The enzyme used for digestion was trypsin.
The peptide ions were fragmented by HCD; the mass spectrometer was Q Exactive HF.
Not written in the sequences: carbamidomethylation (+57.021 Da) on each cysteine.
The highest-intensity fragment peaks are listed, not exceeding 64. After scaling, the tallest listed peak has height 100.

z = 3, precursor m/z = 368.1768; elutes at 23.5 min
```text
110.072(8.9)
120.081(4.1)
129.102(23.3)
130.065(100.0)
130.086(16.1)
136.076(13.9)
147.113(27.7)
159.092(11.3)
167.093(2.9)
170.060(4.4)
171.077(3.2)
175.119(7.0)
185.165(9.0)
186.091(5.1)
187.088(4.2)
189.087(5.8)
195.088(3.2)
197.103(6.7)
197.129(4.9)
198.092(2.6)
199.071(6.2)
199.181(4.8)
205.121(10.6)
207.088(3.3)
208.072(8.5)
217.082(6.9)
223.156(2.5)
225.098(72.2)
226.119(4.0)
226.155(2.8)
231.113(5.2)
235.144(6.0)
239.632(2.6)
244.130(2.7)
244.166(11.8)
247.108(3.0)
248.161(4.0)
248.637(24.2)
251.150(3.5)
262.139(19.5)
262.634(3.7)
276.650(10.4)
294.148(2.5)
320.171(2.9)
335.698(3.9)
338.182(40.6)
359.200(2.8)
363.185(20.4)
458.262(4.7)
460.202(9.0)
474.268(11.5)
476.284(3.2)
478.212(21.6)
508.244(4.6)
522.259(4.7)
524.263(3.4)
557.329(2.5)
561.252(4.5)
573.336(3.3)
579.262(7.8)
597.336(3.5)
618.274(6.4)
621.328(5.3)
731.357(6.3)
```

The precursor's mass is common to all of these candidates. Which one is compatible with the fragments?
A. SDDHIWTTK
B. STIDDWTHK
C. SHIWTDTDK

Which one? C, SHIWTDTDK. b and y ion matches: 3 for A, 3 for B and 10 for C.

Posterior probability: 99%
Ion assignments: 110.072 immonium H, 129.102 y1-H2O+, 130.086 y1-NH3+, 147.113 y1+, 159.092 immonium W, 189.087 internal-TD-CO, 197.103 a2+, 199.071 internal-TD-H2O, 207.088 b2-H2O+, 217.082 internal-TD, 223.156 internal-HI-CO, 225.098 b2+, 244.130 y2-H2O+, 251.150 internal-HI, 262.139 y2+, 262.634 b4++, 320.171 b3-H2O+, 338.182 b3+, 363.185 y3+, 460.202 y4-H2O+, 478.212 y4+, 508.244 y8++, 524.263 b4+, 561.252 y5-H2O+, 579.262 y5+